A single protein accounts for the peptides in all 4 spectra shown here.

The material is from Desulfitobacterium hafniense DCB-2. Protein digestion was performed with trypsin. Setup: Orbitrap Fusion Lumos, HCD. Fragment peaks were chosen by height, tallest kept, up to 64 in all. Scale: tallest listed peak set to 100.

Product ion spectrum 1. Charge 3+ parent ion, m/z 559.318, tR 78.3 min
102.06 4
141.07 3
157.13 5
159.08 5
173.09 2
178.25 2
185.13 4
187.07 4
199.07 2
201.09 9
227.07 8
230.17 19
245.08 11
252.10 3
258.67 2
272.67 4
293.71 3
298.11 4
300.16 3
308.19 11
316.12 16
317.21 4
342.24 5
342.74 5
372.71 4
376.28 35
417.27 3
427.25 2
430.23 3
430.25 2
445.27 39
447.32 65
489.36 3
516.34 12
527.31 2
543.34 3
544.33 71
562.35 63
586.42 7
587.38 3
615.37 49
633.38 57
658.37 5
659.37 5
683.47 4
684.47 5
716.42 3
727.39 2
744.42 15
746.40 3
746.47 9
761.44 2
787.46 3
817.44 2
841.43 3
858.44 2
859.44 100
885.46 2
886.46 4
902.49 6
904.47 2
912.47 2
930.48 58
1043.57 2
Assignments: 376.28 (y(1)); 447.32 (y(2)); 562.35 (y(3)); 633.38 (y(4)); 746.47 (y(5)); 317.21 (b(1)); 445.27 (b(2)); 544.33 (b(3)); 615.37 (b(4)); 744.42 (b(5)); 859.44 (b(6)); 930.48 (b(7)); 1043.57 (b(8)); 272.67 (y(3)-18^2+); 308.19 (y(4)-18^2+); 427.25 (b(2)-18); 527.31 (b(3)-17); 727.39 (b(5)-17); 841.43 (b(6)-18); 912.47 (b(7)-18); 417.27 (a(2)); 516.34 (a(3)); 587.38 (a(4)); 716.42 (a(5)); 902.49 (a(7)); 157.13 (int. AL-28); 159.08 (int. DA-28); 173.09 (int. AE-28); 185.13 (int. AL); 187.07 (int. DA); 201.09 (int. AE); 227.07 (int. ED-18); 245.08 (int. ED); 298.11 (int. AED-18); 300.16 (int. VAE); 316.12 (int. AED); 102.06 (imm E); 230.17 (tag ion)
Best hit: (+229.16)-SQVAEDALADAK(+229.16) (firm)

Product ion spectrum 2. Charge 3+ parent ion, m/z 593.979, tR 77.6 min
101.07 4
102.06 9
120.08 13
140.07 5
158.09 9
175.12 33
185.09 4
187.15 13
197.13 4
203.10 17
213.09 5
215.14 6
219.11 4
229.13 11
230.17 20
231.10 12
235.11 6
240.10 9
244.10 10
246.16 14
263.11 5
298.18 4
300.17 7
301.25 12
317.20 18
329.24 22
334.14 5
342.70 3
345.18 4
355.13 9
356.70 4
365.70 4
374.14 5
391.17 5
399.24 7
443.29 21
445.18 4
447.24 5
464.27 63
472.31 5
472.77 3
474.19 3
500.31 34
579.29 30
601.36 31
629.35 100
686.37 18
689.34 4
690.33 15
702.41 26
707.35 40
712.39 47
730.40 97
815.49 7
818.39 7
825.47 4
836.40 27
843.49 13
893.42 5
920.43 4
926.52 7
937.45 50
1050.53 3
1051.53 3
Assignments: 175.12 (y(1)); 246.16 (y(2)); 317.20 (y(3)); 464.27 (y(4)); 579.29 (y(5)); 707.35 (y(6)); 836.40 (y(7)); 937.45 (y(8)); 1050.53 (y(9)); 329.24 (b(1)); 443.29 (b(2)); 500.31 (b(3)); 629.35 (b(4)); 730.40 (b(5)); 843.49 (b(6)); 158.09 (y(1)-17); 229.13 (y(2)-17); 300.17 (y(3)-17); 447.24 (y(4)-17); 689.34 (y(6)-18); 690.33 (y(6)-17); 345.18 (y(6)-18^2+); 818.39 (y(7)-18); 920.43 (y(8)-17); 712.39 (b(5)-18); 825.47 (b(6)-18); 926.52 (b(7)-18); 301.25 (a(1)); 472.31 (a(3)); 601.36 (a(4)); 702.41 (a(5)); 815.49 (a(6)); 187.15 (int. TI-28); 197.13 (int. TI-18); 203.10 (int. ET-28); 213.09 (int. ET-18); 215.14 (int. TI); 219.11 (int. FA); 231.10 (int. ET); 235.11 (int. DF-28); 244.10 (int. QD); 263.11 (int. DF); 334.14 (int. DFA); 391.17 (int. QDF); 474.19 (int. TEQD); 101.07 (imm Q); 102.06 (imm E); 120.08 (imm F); 230.17 (tag ion); 1051.53 (y(9) iso1)
Best hit: (+229.16)-VNGETITEQDFAAR (firm)

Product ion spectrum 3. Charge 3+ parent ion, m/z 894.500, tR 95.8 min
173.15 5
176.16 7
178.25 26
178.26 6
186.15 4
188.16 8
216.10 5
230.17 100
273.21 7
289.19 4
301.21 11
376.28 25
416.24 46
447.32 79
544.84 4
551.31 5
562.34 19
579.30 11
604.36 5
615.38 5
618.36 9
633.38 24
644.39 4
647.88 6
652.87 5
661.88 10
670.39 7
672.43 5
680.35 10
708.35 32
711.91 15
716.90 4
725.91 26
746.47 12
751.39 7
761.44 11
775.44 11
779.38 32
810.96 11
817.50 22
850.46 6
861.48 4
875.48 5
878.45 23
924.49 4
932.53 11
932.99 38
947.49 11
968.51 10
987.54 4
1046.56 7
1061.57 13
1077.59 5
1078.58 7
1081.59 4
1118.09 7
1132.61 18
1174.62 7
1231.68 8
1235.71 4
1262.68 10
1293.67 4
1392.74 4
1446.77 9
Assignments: 376.28 (y(1)); 447.32 (y(2)); 562.34 (y(3)); 633.38 (y(4)); 746.47 (y(5)); 817.50 (y(6)); 932.53 (y(7)); 1061.57 (y(8)); 1132.61 (y(9)); 1231.68 (y(10)); 1446.77 (y(12)); 301.21 (b(1)); 416.24 (b(2)); 579.30 (b(3)); 708.35 (b(4)); 779.38 (b(5)); 878.45 (b(6)); 1235.71 (b(7)); 618.36 (b(7)^2+); 661.88 (b(8)^2+); 725.91 (b(9)^2+); 775.44 (b(10)^2+); 810.96 (b(11)^2+); 875.48 (b(12)^2+); 932.99 (b(13)^2+); 968.51 (b(14)^2+); 1118.09 (b(17)^2+); 652.87 (b(8)-18^2+); 716.90 (b(9)-18^2+); 924.49 (b(13)-17^2+); 273.21 (a(1)); 551.31 (a(3)); 680.35 (a(4)); 751.39 (a(5)); 850.46 (a(6)); 216.10 (int. SQ); 672.43 (int. VK(+229.16)SQ); 230.17 (tag ion)
Best hit: (+229.16)-ADYEAVK(+229.16)SQVAEDALADAK(+229.16) (firm)

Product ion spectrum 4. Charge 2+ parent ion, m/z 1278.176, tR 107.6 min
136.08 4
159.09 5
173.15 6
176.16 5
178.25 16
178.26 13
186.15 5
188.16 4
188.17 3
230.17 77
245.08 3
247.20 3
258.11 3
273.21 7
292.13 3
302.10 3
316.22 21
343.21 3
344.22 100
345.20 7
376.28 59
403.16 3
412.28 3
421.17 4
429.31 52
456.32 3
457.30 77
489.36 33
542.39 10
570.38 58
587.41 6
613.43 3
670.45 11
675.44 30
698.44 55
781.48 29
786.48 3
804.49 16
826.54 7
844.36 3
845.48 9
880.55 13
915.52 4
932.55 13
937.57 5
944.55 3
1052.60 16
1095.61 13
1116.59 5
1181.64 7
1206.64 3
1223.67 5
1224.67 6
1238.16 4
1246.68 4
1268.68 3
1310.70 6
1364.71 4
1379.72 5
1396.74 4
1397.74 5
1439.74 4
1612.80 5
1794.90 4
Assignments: 376.28 (y(1)); 489.36 (y(2)); 675.44 (y(3)); 804.49 (y(4)); 932.55 (y(5)); 1095.61 (y(6)); 1223.67 (y(7)); 1310.70 (y(8)); 1439.74 (y(9)); 344.22 (b(1)); 457.30 (b(2)); 570.38 (b(3)); 698.44 (b(4)); 845.48 (b(5)); 944.55 (b(6)); 1116.59 (b(8)); 786.48 (y(4)-18); 915.52 (y(5)-17); 1206.64 (y(7)-17); 781.48 (b(5)-64); 880.55 (b(6)-64); 937.57 (b(7)-64); 1052.60 (b(8)-64); 1181.64 (b(9)-64); 1268.68 (b(10)-64); 1396.74 (b(11)-64); 316.22 (a(1)); 429.31 (a(2)); 542.39 (a(3)); 670.45 (a(4)); 245.08 (int. DE); 258.11 (int. QE); 292.13 (int. QY); 302.10 (int. GDE); 403.16 (int. YQE-18); 421.17 (int. YQE); 136.08 (imm Y); 159.09 (imm W); 230.17 (tag ion); 1224.67 (y(7) iso1); 1397.74 (b(11)-64 iso1)
Best hit: (+229.16)-NIIQM(+15.99)VGDESQYQEWLK(+229.16) (firm)

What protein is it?
peptidylprolyl isomerase (Dhaf_0132, B8FZB8).

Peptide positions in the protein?
VNGETITEQDFAAR (33-46), NIIQMVGDESQYQEWLK (109-125), ADYEAVKSQVAEDALADAK (268-286), SQVAEDALADAK (275-286).

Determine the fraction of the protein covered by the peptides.
50 of its 315 residues (16%).